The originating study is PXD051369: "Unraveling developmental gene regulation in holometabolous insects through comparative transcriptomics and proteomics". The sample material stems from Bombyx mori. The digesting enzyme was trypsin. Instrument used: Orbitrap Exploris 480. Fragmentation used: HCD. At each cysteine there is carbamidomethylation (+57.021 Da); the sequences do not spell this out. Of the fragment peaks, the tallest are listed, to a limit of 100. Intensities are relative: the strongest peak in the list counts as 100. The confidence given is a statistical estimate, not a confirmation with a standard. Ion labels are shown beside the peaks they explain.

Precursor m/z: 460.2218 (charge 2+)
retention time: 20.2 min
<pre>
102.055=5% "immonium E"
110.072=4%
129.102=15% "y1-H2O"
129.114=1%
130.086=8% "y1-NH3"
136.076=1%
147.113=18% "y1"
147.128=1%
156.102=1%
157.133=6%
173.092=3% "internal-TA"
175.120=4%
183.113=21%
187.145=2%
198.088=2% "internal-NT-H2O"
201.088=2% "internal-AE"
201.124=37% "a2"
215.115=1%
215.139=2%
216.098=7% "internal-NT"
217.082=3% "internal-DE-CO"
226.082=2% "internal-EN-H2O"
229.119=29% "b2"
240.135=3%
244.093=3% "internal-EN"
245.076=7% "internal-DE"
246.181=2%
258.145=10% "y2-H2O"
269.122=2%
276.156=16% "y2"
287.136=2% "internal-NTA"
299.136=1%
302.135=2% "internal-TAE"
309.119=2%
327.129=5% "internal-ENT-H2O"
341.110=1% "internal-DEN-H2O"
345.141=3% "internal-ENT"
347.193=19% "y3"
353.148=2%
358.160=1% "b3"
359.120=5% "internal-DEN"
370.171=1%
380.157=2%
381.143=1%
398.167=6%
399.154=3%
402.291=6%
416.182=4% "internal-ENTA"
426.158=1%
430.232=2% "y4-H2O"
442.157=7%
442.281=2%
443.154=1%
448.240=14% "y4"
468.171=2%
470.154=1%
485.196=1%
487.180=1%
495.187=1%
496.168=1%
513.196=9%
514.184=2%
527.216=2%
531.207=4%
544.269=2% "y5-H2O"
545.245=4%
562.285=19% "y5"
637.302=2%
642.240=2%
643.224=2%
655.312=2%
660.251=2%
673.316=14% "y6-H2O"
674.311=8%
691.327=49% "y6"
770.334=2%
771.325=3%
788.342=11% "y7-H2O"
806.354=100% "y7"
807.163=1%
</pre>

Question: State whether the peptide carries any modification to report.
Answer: No, nothing to report.

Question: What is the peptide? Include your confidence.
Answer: LDENTAEK
Confidence in the match: 0.99

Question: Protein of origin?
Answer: Poxin (H9JU86), residues 96 to 103 (other genes whose proteins hold it: 3).

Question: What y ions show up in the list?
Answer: y1, y2, y3, y4, y5, y6 and y7.

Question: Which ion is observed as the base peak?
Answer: That peak, m/z 806.354, is y7: the last 7 residues (DENTAEK), charge 1+.

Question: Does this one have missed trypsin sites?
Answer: The peptide contains none.